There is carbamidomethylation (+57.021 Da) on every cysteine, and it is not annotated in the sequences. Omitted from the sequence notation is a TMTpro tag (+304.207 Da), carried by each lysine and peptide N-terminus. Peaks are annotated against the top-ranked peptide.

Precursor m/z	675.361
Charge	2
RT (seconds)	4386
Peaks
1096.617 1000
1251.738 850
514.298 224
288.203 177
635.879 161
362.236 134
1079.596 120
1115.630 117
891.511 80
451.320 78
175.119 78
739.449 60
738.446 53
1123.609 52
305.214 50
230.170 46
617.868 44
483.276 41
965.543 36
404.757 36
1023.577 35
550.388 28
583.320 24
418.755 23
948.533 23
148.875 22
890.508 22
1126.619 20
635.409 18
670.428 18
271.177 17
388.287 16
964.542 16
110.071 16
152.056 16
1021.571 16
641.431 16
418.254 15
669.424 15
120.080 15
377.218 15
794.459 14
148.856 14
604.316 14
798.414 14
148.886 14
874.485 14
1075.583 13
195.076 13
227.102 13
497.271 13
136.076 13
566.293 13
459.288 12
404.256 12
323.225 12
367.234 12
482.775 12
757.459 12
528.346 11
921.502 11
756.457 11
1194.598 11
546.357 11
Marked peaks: y(1) 175.119; y(2) 288.203; y(4) 514.298; b(1) 362.236; b(2) 459.288; b(4) 669.424; y(2)-17 271.177; y(4)-17 497.271; y(5)-98 583.320; y(8)-98 890.508; b(5)-98 738.446; b(7)-98 964.542; a(3) 528.346; a(4) 641.431; cleaved tag 305.214
Likeliest peptide: GPPLS[+79.9663]PEIR
Match probability: 0.99
Mods: phosphorylation on S5
Molecular formula: C51[13C]7H98N13[15N]2O19P
Monoisotopic mass: 1348.7077 Da
Share of listed intensity explained: 21%
Backbone bonds with an ion: 6 of 8
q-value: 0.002
Organism: Mus musculus
Precursor neutral mass: 1348.707 Da
Peptide ends: one end was not made by the enzyme
Order not fixed by the main ion series: P3-L4, P6-E7

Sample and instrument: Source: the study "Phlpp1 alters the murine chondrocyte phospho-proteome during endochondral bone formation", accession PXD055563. Sample species: Mus musculus. Experimental condition: material: chondrocytes; extract: phosphopeptide enriched (Fe-NTA); fraction: 02. Peptides were produced with trypsin as the protease. The data come from Orbitrap Fusion Lumos.